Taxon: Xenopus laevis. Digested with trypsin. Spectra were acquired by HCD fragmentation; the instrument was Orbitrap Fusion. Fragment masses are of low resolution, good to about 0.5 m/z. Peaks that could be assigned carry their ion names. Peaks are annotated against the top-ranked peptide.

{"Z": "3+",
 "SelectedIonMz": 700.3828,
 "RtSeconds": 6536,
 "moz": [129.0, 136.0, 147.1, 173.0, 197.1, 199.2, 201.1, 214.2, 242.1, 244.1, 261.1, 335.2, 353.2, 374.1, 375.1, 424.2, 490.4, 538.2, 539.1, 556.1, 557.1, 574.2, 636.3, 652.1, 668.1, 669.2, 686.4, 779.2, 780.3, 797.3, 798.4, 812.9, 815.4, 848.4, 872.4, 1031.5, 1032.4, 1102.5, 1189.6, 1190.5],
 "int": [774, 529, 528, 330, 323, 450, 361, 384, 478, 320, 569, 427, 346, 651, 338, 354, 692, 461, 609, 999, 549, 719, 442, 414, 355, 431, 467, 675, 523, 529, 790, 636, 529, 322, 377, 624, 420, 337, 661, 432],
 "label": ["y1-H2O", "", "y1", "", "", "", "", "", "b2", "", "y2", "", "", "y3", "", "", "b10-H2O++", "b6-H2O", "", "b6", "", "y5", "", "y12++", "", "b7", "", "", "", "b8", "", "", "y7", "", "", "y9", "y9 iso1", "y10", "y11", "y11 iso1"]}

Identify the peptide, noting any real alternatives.
1) QLAGADLQISASELQSILNK (secure)

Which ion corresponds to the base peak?
The ion observed at m/z 556.1 is b6. It represents the first 6 residues (QLAGAD), charge 1+.